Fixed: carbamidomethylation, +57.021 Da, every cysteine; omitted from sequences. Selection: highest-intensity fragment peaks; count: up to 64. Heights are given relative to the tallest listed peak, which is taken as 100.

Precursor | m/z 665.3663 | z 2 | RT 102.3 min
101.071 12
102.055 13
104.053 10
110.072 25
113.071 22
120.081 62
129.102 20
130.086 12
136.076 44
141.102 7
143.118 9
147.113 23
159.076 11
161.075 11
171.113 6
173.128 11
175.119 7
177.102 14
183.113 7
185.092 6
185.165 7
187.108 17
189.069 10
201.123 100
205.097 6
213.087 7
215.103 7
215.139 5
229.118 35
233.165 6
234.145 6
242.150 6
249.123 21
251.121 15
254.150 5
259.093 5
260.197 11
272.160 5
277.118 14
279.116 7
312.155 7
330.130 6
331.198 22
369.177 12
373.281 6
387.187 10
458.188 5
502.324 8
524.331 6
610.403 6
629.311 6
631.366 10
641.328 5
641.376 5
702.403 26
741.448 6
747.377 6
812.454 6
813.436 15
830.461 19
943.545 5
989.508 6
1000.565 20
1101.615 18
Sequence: DITGLQAEEILK, 99%
Error: -0.5 ppm
Matched intensity: 47%
Protein match: Tyrosine-protein phosphatase non-receptor type (ptpn6, A0A8C4F0C7)
Protein's organism: Dicentrarchus labrax
Labelled peaks: immonium Q = 101.071; immonium E = 102.055; y1-H2O = 129.102; y1-NH3 = 130.086; y1 = 147.113; a2 = 201.123; b2 = 229.118; int ITG-H2O = 254.150; y2 = 260.197; int ITG = 272.160; b3-H2O = 312.155; int AEE = 330.130; b4-H2O = 369.177; y3 = 373.281; b4 = 387.187; int QAEE = 458.188; y4 = 502.324; y5 = 631.366; y6 = 702.403; y7-H2O = 812.454; y7-NH3 = 813.436; y7 = 830.461; y8 = 943.545; y9 = 1000.565; y10 = 1101.615

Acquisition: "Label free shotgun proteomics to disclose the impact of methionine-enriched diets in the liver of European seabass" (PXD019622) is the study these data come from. The sample originates from Dicentrarchus labrax. The sample: material: liver; time: 85 days of feeding. Digestion protease: trypsin. The spectra were recorded on Q Exactive.